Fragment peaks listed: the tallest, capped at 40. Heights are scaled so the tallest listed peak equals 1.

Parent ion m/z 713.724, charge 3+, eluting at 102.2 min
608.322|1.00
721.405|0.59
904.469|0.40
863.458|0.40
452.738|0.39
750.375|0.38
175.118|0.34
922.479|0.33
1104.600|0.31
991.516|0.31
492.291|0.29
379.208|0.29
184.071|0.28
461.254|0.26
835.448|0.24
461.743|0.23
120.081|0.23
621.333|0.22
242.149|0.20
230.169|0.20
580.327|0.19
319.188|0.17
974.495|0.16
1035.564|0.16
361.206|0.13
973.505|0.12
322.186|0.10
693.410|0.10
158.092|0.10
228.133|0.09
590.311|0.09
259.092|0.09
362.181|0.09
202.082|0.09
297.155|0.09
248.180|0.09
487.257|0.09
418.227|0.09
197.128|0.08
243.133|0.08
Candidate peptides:
#1 (tmt)-SGSFINSLLQLEELGFR: 99%
Formula: C94[13C]4H156N23[15N]O29; Calculated monoisotopic mass: 2138.1575 Da; Explained intensity: 86%; Cleavages seen: 14 of 16; Neutral mass: 2138.150 Da; Order taken from the database: S1-S3
Peak assignments: {"immonium F": 120.08, "y(1)-17": 158.09, "y(1)": 175.12, "int NS-18": 184.07, "int NS": 202.08, "int IN": 228.13, "whole tag": 230.17, "int LQ": 242.15, "int LE": 243.13, "int EE": 259.09, "y(2)": 322.19, "y(3)-17": 362.18, "y(3)": 379.21, "b(3)": 461.25, "y(8)-18(2+)": 487.26, "y(4)": 492.29, "a(4)": 580.33, "b(4)-18": 590.31, "b(4)": 608.32, "y(5)": 621.33, "a(5)": 693.41, "b(5)": 721.41, "y(6)": 750.38, "b(6)": 835.45, "y(7)": 863.46, "b(7)-18": 904.47, "b(7)": 922.48, "y(8)-18": 973.51, "y(8)-17": 974.50, "y(8)": 991.52, "b(8)": 1035.56, "y(9)": 1104.60}

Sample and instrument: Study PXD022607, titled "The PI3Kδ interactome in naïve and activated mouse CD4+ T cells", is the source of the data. The sample was sourced from Mus musculus. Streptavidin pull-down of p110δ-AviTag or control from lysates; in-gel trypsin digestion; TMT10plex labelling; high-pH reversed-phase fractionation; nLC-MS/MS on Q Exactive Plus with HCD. Conditions of this sample: material: CD4+ T cell blasts; extract: streptavidin affinity purification; mixed: p110δ-AviTag vs control pull-down, unstimulated vs TCR-stimulated. Peptides were produced with trypsin as the protease. Acquisition: HCD on Q Exactive Plus.